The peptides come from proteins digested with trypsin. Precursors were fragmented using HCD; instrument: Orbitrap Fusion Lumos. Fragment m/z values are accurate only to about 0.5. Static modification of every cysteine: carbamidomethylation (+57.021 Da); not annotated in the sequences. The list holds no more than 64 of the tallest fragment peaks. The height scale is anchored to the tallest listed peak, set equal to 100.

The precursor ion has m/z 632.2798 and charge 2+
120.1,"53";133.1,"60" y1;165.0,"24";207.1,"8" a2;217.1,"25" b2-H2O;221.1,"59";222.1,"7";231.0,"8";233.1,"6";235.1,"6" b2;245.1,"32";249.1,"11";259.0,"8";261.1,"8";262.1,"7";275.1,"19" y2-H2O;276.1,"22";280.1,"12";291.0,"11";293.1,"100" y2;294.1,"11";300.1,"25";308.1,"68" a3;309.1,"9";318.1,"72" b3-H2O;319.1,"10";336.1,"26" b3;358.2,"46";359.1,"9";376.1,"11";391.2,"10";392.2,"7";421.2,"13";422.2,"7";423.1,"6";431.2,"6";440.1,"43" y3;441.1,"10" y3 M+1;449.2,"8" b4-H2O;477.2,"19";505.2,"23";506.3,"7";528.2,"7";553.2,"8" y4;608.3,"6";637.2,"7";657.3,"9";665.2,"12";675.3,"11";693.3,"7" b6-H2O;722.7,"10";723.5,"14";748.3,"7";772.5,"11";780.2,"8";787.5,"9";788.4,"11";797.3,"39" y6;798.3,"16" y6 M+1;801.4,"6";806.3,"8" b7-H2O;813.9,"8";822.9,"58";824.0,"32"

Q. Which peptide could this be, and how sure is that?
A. FSTMPFLFCN
Certainty: 99%